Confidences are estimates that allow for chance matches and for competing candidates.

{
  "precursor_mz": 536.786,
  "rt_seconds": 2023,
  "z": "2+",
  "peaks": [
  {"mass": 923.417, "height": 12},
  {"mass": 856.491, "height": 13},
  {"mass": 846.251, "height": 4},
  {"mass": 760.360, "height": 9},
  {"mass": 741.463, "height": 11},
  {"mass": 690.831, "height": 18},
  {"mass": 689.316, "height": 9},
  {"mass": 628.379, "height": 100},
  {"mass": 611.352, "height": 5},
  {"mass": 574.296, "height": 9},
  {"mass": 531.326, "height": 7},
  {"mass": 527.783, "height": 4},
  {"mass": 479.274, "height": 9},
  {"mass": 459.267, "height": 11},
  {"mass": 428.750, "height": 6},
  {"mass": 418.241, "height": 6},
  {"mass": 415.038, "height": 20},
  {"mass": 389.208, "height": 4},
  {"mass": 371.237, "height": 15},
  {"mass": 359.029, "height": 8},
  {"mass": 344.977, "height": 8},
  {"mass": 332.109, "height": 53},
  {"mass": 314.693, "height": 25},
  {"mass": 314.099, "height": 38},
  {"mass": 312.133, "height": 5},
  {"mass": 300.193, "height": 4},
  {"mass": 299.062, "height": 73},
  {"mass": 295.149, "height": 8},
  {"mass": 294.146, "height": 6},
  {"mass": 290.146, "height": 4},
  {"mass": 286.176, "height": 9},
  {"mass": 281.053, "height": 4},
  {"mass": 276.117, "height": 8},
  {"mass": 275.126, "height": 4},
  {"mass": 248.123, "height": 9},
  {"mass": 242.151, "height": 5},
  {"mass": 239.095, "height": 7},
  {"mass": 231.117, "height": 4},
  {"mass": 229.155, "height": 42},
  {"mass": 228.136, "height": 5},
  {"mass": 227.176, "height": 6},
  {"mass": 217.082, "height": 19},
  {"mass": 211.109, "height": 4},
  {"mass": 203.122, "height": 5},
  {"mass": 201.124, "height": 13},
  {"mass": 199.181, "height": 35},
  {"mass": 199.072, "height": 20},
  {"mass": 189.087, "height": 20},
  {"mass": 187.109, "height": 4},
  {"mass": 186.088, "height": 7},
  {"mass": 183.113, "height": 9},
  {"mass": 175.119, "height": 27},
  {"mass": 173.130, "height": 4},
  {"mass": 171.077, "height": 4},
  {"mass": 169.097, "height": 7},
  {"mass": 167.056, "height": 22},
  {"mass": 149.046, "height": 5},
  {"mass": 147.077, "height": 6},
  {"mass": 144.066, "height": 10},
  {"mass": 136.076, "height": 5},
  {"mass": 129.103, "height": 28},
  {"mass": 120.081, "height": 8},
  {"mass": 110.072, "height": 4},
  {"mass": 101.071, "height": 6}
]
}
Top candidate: DTDLPLKDR (prob. 99%)
PTMs: none
Chemical formula: C45H77N13O17
Intensity explained: 43%
Protein match: Uncharacterized protein (AXG93_2294s1090, A0A176WFB3)
Position in protein: 106-114
Organism: Marchantia polymorpha
Neutral mass: 1071.557 Da
Interpreted peaks: 175.119 [y1] | 189.087 [a2] | 199.072 [b2-H2O] | 217.082 [b2] | 290.146 [y2] | 314.099 [b3-H2O] | 314.693 [y5++] | 332.109 [b3] | 371.237 [y6++] | 418.241 [y3] | 428.750 [y7++] | 479.274 [y8++] | 527.783 [parent-H2O++] | 531.326 [y4] | 611.352 [y5-NH3] | 628.379 [y5] | 741.463 [y6] | 856.491 [y7]

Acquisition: Sampled organism(s): Marchantia polymorpha. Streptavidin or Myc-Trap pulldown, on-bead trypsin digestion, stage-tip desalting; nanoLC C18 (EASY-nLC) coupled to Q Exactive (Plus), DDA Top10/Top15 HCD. The protease here was trypsin. Acquisition: HCD on Q Exactive.